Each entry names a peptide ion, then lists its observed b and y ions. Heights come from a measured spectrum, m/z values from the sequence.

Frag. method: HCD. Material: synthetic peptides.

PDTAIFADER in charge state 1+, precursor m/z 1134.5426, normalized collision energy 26
175.119 ... 14 <y1>
304.162 ... 100 <y2>
314.135 ... 1 <b3>
385.172 ... 5 <b4>
419.188 ... 4 <y3>
490.226 ... 3 <y4>
498.256 ... 5 <b5>
637.294 ... 3 <y5>
645.324 ... 5 <b6>
716.361 ... 3 <b7>
821.415 ... 2 <y7>
831.388 ... 4 <b8>
922.463 ... 97 <y8>
960.431 ... 4 <b9>
1037.490 ... 2 <y9>

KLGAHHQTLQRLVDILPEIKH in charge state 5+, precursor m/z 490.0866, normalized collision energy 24
156.077 ... 15 <y1>
199.132 ... 6 <y3^2>
242.186 ... 4 <b2>
284.172 ... 3 <y2>
312.179 ... 67 <y5^2>
322.685 ... 3 <b6^2>
368.721 ... 2 <y6^2>
386.714 ... 5 <b7^2>
397.256 ... 7 <y3>
425.263 ... 1 <y7^2>
507.304 ... 6 <b5>
526.298 ... 8 <y4>
533.302 ... 89 <b14^3>
559.002 ... 2 <y14^3>
570.997 ... 100 <b15^3>
601.688 ... 3 <y15^3>
608.692 ... 10 <b16^3>
623.351 ... 77 <y5>
647.374 ... 2 <y16^3>
799.450 ... 31 <b14^2>
855.992 ... 20 <b15^2>
912.534 ... 4 <b16^2>

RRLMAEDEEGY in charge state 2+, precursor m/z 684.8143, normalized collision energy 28
182.081 ... 8 <y1>
239.103 ... 9 <y2>
313.210 ... 1 <b2>
379.211 ... 8 <b6^2>
436.724 ... 100 <b7^2>
497.188 ... 2 <y4>
501.245 ... 19 <b8^2>
565.767 ... 29 <b9^2>
872.441 ... 5 <b7>
1212.520 ... 1 <y10>

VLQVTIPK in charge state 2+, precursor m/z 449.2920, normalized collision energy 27
147.113 ... 9 <y1>
213.160 ... 37 <b2>
244.166 ... 46 <y2>
341.218 ... 12 <b3>
343.216 ... 9 <y6^2>
357.250 ... 9 <y3>
399.758 ... 14 <y7^2>
440.287 ... 2 <b4>
458.297 ... 13 <y4>
557.366 ... 37 <y5>
685.424 ... 100 <y6>
798.508 ... 22 <y7>

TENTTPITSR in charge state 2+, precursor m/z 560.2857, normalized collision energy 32
175.119 ... 3 <y1>
231.098 ... 36 <b2>
262.151 ... 3 <y2>
287.171 ... 4 <y5^2>
337.695 ... 1 <y6^2>
345.140 ... 7 <b3>
363.199 ... 7 <y3>
445.241 ... 1 <y8^2>
446.188 ... 4 <b4>
476.283 ... 3 <y4>
547.236 ... 1 <b5>
573.336 ... 100 <y5>
674.383 ... 28 <y6>
775.431 ... 25 <y7>
889.474 ... 61 <y8>
1018.516 ... 1 <y9>

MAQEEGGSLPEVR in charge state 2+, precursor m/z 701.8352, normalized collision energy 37
175.119 ... 25 <y1>
203.085 ... 17 <b2>
274.187 ... 45 <y2>
331.143 ... 21 <b3>
403.230 ... 2 <y3>
460.186 ... 5 <b4>
500.283 ... 60 <y4>
613.367 ... 14 <y5>
700.399 ... 17 <y6>
757.420 ... 25 <y7>
814.442 ... 100 <y8>
943.484 ... 69 <y9>
1072.527 ... 61 <y10>
1200.585 ... 8 <y11>
1271.623 ... 2 <y12>

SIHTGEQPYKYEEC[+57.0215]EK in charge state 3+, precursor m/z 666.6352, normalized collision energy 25
147.113 ... 7 <y1>
201.123 ... 11 <b2>
276.155 ... 2 <y2>
313.151 ... 1 <b6^2>
338.182 ... 35 <b3>
377.180 ... 2 <b7^2>
425.706 ... 5 <b8^2>
429.171 ... 2 <y6^2>
436.186 ... 4 <y3>
439.230 ... 13 <b4>
493.218 ... 5 <y7^2>
496.251 ... 2 <b5>
507.238 ... 1 <b9^2>
565.229 ... 6 <y4>
623.276 ... 16 <y9^2>
625.294 ... 10 <b6>
652.817 ... 3 <b11^2>
687.306 ... 11 <y10^2>
694.271 ... 8 <y5>
717.338 ... 4 <b12^2>
751.827 ... 3 <y11^2>
753.353 ... 18 <b7>
780.338 ... 40 <y12^2>
781.860 ... 6 <b13^2>
830.862 ... 100 <y13^2>
850.405 ... 2 <b8>
857.335 ... 27 <y6>
899.391 ... 57 <y14^2>
926.396 ... 3 <b15^2>
985.430 ... 11 <y7>
1013.469 ... 9 <b9>
1148.493 ... 2 <y8>
1245.546 ... 5 <y9>

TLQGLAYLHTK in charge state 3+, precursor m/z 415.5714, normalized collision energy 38
147.113 ... 29 <y1>
193.113 ... 9 <y3^2>
215.139 ... 28 <b2>
248.160 ... 60 <y2>
331.187 ... 8 <y5^2>
343.198 ... 4 <b3>
366.706 ... 5 <y6^2>
385.219 ... 100 <y3>
400.219 ... 7 <b4>
423.248 ... 2 <y7^2>
498.303 ... 52 <y4>
661.367 ... 45 <y5>
732.404 ... 47 <y6>
845.488 ... 6 <y7>
902.509 ... 7 <y8>

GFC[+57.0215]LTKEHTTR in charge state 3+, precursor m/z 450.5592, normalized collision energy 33
175.119 ... 17 <y1>
205.097 ... 17 <b2>
257.640 ... 10 <y4^2>
276.167 ... 10 <y2>
322.162 ... 2 <y5^2>
365.128 ... 13 <b3>
377.214 ... 31 <y3>
386.209 ... 28 <y6^2>
436.733 ... 61 <y7^2>
493.275 ... 41 <y8^2>
514.273 ... 52 <y4>
573.290 ... 100 <y9^2>
643.316 ... 64 <y5>
771.411 ... 33 <y6>
872.458 ... 52 <y7>
985.543 ... 3 <y8>

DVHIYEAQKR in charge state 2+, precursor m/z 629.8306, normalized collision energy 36
175.119 ... 22 <y1>
352.162 ... 69 <b3>
431.272 ... 2 <y3>
465.246 ... 6 <b4>
502.310 ... 18 <y4>
522.783 ... 25 <y8^2>
572.317 ... 2 <y9^2>
631.352 ... 17 <y5>
794.416 ... 100 <y6>
907.500 ... 58 <y7>
1044.558 ... 8 <y8>

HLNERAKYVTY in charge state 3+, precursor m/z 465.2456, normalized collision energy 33
182.081 ... 100 <y1>
251.150 ... 51 <b2>
283.129 ... 57 <y2>
325.672 ... 5 <b5^2>
361.191 ... 4 <b6^2>
365.193 ... 3 <b3>
425.238 ... 42 <b7^2>
450.751 ... 1 <y7^2>
494.236 ... 4 <b4>
506.770 ... 59 <b8^2>
556.304 ... 52 <b9^2>
572.293 ... 3 <y9^2>
606.828 ... 26 <b10^2>
628.835 ... 5 <y10^2>
650.337 ... 3 <b5>
721.374 ... 3 <b6>
744.393 ... 5 <y6>
849.469 ... 10 <b7>
1012.532 ... 5 <b8>

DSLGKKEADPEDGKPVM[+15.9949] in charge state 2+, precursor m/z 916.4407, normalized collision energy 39
166.053 ... 44 <y1>
203.066 ... 8 <b2>
265.122 ... 27 <y2>
316.150 ... 5 <b3>
362.174 ... 100 <y3>
373.172 ... 10 <b4>
472.738 ... 1 <b9^2>
490.269 ... 5 <y4>
501.267 ... 4 <b5>
547.291 ... 12 <y5>
585.786 ... 2 <b11^2>
662.318 ... 4 <y6>
666.311 ... 1 <y12^2>
735.857 ... 6 <b14^2>
758.404 ... 15 <b7>
758.869 ... 1 <y14^2>
784.384 ... 5 <b15^2>
791.360 ... 1 <y7>
815.411 ... 1 <y15^2>
829.441 ... 18 <b8>
833.918 ... 2 <b16^2>
858.927 ... 1 <y16^2>
888.413 ... 23 <y8>
944.468 ... 38 <b9>
1003.440 ... 1 <y9>
1074.477 ... 1 <y10>
1170.564 ... 4 <b11>
1203.520 ... 3 <y11>
1285.591 ... 4 <b12>
1331.615 ... 2 <y12>
1342.612 ... 2 <b13>
1470.707 ... 2 <b14>

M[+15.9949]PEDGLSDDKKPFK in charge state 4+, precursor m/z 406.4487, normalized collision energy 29
147.113 ... 16 <y1>
196.121 ... 3 <y3^2>
216.479 ... 3 <y5^3>
245.095 ... 13 <b2>
254.822 ... 6 <y6^3>
294.181 ... 8 <y2>
322.175 ... 12 <y8^3>
324.216 ... 13 <y5^2>
374.138 ... 6 <b3>
381.729 ... 27 <y6^2>
391.234 ... 30 <y3>
439.243 ... 18 <y7^2>
482.759 ... 100 <y8^2>
489.165 ... 9 <b4>
519.329 ... 13 <y4>
539.301 ... 2 <y9^2>
546.186 ... 55 <b5>
567.811 ... 1 <y10^2>
625.325 ... 1 <y11^2>
647.424 ... 8 <y5>
659.271 ... 4 <b6>
762.451 ... 7 <y6>
964.510 ... 1 <y8>

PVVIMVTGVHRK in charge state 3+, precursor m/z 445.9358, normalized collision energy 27
147.113 ... 6 <y1>
197.128 ... 34 <b2>
220.640 ... 3 <y3^2>
270.174 ... 2 <y4^2>
296.197 ... 13 <b3>
298.685 ... 6 <y5^2>
303.214 ... 3 <y2>
349.209 ... 16 <y6^2>
398.743 ... 8 <y7^2>
409.281 ... 12 <b4>
440.273 ... 16 <y3>
464.263 ... 26 <y8^2>
517.297 ... 1 <b10^2>
520.805 ... 35 <y9^2>
539.341 ... 3 <y4>
540.321 ... 14 <b5>
570.340 ... 100 <y10^2>
596.363 ... 22 <y5>
619.874 ... 33 <y11^2>
639.390 ... 4 <b6>
697.410 ... 23 <y6>
796.479 ... 9 <y7>
797.459 ... 4 <b8>
927.519 ... 9 <y8>
1040.603 ... 1 <y9>